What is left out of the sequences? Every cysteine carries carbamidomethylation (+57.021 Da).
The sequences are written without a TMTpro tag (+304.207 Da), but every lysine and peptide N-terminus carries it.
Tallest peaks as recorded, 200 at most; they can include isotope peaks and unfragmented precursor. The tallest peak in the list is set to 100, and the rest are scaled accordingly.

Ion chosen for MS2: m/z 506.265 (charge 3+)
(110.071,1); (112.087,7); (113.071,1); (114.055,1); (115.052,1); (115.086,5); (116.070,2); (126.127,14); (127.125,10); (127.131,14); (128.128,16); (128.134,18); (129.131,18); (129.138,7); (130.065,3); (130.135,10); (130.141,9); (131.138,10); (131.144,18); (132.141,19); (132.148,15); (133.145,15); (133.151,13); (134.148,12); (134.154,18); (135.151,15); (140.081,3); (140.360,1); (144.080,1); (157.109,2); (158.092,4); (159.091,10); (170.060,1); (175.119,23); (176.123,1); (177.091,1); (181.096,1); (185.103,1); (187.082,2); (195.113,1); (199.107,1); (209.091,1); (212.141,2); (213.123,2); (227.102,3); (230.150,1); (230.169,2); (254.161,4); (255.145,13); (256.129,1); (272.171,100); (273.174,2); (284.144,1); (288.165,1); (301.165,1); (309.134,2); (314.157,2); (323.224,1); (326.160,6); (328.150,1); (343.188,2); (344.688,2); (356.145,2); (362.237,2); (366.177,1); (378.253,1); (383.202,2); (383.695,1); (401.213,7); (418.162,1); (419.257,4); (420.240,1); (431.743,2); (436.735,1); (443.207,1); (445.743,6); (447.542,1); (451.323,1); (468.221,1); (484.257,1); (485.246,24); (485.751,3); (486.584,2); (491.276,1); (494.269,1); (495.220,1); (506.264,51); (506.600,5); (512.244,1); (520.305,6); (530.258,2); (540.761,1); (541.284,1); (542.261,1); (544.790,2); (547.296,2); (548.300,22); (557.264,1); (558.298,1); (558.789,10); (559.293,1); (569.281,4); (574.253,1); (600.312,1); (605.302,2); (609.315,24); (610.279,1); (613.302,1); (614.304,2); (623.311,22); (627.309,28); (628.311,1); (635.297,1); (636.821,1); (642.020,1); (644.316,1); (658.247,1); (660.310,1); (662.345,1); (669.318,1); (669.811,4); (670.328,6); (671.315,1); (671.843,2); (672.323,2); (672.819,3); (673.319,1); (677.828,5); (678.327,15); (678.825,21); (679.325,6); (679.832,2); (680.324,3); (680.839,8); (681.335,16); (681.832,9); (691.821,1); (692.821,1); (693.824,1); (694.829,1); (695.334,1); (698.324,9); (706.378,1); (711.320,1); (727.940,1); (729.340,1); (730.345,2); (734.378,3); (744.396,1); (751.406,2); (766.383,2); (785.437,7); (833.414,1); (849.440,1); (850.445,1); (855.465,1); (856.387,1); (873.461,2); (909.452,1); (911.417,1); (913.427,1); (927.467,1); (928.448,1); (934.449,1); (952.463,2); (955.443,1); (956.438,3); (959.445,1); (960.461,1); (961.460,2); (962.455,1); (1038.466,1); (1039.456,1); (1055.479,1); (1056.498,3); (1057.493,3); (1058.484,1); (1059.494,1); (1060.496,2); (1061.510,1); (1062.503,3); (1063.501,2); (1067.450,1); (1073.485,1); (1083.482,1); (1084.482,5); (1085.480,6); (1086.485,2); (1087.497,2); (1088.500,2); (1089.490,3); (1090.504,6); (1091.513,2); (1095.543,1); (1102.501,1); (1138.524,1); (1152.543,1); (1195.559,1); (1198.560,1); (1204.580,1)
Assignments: 112.087 immonium R-NH3; 126.127 tag reporter; 127.125 tag reporter; 127.131 tag reporter; 128.128 tag reporter; 128.134 tag reporter; 129.131 tag reporter; 129.138 tag reporter; 130.135 tag reporter; 130.141 tag reporter; 131.138 tag reporter; 131.144 tag reporter; 132.141 tag reporter; 132.148 tag reporter; 133.145 tag reporter; 133.151 tag reporter; 134.148 tag reporter; 134.154 tag reporter; 135.151 tag reporter; 157.109 y1-H2O; 158.092 y1-NH3; 159.091 immonium W; 175.119 y1; 176.123 y1 13C; 199.107 int. PE-CO; 209.091 int. PE-H2O; 227.102 int. PE; 254.161 y2-H2O; 255.145 y2-NH3; 272.171 y2; 273.174 y2 13C; 314.157 y5^2; 343.188 int. WR; 356.145 int. PEE; 362.237 b1; 383.202 y3-H2O; 383.695 y6-NH3^2; 401.213 y3; 419.257 b2; 436.735 b5-H2O^2; 445.743 b5^2; 485.246 y7^2; 485.751 y7^2 13C; 494.269 b6^2; 506.264 parent^3; 506.600 parent^3 13C; 512.244 y4-H2O; 520.305 a3; 530.258 y4; 540.761 y8-H2O^2; 548.300 b3; 558.789 b7^2; 559.293 b7^2 13C; 569.281 y9-H2O^2; 610.279 y5-NH3; 614.304 b8-H2O^2; 623.311 b8^2; 627.309 y5; 628.311 y5 13C; 671.843 b9^2; 734.378 b4; 766.383 y6-NH3; 873.461 b5-NH3; 952.463 y7-NH3; 1138.524 y9-NH3
Candidates, best first:
1. GGEWRPEEPR [confident]
PTMs: only the fixed ones
Calculated monoisotopic mass: 1515.7755 Da
Explained intensity: 68%
Bonds covered: 9 of 9
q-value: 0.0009
Observed mass: 1515.773 Da
Residues whose order the peaks leave open: none

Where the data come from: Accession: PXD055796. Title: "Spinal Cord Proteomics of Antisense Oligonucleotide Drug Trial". In terms of species, the sample is from Homo sapiens. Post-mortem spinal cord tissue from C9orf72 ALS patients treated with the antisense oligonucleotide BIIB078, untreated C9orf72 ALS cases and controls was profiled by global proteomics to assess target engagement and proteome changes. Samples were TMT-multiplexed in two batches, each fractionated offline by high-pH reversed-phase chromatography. Conditions of this sample: run type: fraction series; material: spinal cord tissue; extract: high-pH reversed-phase peptide fraction; fraction: 43. The protein sample was treated with trypsin for digestion. Instrument used: Orbitrap Astral. Fragmentation used: HCD.